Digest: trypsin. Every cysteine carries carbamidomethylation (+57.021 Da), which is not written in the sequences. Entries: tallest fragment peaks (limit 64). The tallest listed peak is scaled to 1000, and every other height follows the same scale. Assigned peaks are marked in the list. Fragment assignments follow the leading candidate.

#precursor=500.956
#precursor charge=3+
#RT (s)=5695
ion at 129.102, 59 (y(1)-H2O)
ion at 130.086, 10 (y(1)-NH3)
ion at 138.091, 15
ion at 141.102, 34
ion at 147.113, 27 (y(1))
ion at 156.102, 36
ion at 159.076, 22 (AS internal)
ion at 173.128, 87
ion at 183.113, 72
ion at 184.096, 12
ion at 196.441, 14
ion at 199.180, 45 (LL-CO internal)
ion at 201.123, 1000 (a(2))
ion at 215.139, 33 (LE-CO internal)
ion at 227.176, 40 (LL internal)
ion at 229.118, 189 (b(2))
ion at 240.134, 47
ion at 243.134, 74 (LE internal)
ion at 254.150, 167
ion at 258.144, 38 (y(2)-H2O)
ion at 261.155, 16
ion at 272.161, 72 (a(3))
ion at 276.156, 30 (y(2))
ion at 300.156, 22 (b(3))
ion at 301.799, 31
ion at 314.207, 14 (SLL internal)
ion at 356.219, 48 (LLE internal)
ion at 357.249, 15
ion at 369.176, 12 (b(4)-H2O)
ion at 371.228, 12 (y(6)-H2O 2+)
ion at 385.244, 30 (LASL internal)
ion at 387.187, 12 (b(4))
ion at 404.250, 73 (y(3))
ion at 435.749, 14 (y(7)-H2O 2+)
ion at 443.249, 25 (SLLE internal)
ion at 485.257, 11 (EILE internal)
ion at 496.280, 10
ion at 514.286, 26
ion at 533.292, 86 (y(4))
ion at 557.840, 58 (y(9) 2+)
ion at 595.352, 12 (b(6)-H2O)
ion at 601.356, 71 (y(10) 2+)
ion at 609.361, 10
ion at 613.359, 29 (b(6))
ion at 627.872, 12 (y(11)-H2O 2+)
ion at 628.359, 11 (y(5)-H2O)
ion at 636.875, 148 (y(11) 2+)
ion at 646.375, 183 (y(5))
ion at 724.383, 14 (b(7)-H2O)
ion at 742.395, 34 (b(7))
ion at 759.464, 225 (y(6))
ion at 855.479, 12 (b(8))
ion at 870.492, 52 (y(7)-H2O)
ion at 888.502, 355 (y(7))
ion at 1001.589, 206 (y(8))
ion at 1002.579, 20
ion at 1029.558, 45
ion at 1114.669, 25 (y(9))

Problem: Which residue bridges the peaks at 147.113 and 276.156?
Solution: The residue matching the gap of 129.043 is glutamate (E), residue mass 129.043.

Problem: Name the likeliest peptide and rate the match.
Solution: DLASLLEILEKEK (99%)

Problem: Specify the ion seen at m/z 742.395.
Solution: m/z 742.395 is b(7): the first 7 residues (DLASLLE), charge 1+.

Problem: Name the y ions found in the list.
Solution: y1, y2, y3, y4, y5, y6, y7, y8, y9, y10 and y11.

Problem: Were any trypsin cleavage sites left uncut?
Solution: The sequence shows 1: after K11.

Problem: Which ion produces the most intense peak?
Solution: m/z 201.123 is assigned as a(2), that is, the first 2 residues (DL), charge 1+, minus CO.